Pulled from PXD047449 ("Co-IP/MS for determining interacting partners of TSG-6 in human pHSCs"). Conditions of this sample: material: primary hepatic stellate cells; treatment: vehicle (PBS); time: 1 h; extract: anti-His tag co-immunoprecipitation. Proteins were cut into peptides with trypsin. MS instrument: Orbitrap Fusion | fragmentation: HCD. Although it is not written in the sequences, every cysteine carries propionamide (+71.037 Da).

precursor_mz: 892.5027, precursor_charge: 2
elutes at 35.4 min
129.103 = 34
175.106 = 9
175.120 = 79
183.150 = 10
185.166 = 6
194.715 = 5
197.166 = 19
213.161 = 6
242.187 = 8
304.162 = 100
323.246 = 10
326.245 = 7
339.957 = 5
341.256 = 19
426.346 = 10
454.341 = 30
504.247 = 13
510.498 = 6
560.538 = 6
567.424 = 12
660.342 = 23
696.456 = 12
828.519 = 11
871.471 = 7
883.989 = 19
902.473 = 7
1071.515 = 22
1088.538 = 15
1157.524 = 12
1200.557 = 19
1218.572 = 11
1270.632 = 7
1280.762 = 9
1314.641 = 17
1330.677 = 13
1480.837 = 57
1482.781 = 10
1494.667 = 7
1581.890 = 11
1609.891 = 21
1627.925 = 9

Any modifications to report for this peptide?
No modification to report.

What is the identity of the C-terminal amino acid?
Arginine, symbol R.

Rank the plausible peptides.
1. KLVILEGELERAEER | very strong

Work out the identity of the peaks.
175.120 [y1], 185.166 [internal LV-CO], 213.161 [internal LV], 242.187 [b2], 304.162 [y2], 323.246 [b3-H2O], 326.245 [internal LVI], 341.256 [b3], 426.346 [a4], 454.341 [b4], 504.247 [y4], 567.424 [b5], 660.342 [y5], 883.989 [prec-NH3++], 902.473 [y7], 1071.515 [y9-NH3], 1088.538 [y9], 1200.557 [y10-NH3], 1280.762 [b11], 1330.677 [y11], 1480.837 [b13], 1581.890 [a14], 1609.891 [b14]

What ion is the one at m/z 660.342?
m/z 660.342 is identified as y5, representing the last 5 residues (RAEER), charge 1+.

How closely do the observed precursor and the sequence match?
Against the calculated m/z of 892.4993, the error is +3.9 ppm.

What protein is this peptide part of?
Tropomyosin alpha-4 chain (TPM4, P67936), residues 132 to 146.

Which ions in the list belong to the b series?
b2, b3, b4, b5, b11, b13 and b14.